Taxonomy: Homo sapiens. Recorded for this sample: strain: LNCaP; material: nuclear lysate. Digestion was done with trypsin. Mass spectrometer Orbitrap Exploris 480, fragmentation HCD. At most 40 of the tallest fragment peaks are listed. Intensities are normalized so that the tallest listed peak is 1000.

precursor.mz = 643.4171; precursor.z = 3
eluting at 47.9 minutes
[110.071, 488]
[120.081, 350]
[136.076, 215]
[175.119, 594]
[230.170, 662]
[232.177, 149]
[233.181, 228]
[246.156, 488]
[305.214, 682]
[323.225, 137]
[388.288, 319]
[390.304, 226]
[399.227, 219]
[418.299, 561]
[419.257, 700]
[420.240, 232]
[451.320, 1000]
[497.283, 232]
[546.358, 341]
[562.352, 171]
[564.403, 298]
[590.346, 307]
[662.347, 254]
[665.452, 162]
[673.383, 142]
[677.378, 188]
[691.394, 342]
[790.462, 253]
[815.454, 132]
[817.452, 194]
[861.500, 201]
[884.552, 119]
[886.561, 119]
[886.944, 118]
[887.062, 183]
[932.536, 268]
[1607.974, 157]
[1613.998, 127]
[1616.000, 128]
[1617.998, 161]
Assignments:
451.320 y1 +K(tmtpro)
420.240 b1 +(tmtpro)-N(deam)
590.346 b3 +GL
677.378 b4 +S
790.462 b5 +L
861.500 b6 +A
932.536 b7 +A
562.352 a3
305.214 cleaved tag
First choice: (tmtpro)-N(deam)GLSLAALK(tmtpro)K(tmtpro)
Conf.: 0.95
PTMs: a TMTpro tag on the N-terminus, deamidation on N1, a TMTpro tag on K9 and a TMTpro tag on K10; Elemental formula: C69[13C]21H157N15[15N]6O23; Intensity explained: 28%; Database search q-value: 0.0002; Protein match: Histone H1.5 (H1-5, P16401); Position in protein: 58-67; Measured neutral mass: 1927.229 Da